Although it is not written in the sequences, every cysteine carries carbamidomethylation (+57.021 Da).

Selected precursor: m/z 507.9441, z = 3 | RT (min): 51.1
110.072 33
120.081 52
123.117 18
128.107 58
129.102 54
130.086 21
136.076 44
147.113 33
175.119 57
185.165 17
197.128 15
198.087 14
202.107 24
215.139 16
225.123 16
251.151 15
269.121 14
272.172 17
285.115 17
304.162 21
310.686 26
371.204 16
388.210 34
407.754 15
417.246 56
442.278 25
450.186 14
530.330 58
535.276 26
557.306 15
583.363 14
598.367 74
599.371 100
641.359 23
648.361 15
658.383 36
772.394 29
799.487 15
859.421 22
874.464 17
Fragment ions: 175.12 -> y(1) +R, 304.16 -> y(2) +E, 417.25 -> y(3) +L, 530.33 -> y(4) +L, 658.38 -> y(5) +Q, 874.46 -> y(7) +SE, 251.15 -> b(2) +IH, 388.21 -> b(3) +H, 535.28 -> b(4) +F, 648.36 -> b(5) +L, 641.36 -> y(5)-NH3, 110.07 -> immonium H, 120.08 -> immonium F
Shortlist: {"IHHFLSEQLLER": "99%"}
Formula: C69H108N20O19
Share of listed intensity explained: 37%
Cleavages seen: 9 of 11
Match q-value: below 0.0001
Taxon: Mus musculus
Neutral mass: 1520.810 Da

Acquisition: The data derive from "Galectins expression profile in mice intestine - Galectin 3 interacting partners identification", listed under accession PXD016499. Species sampled: Mus musculus. Experimental condition: strain: C57BL/6; material: jejunum enterocytes. Proteins were cut into peptides with trypsin. Fragmentation technique: HCD.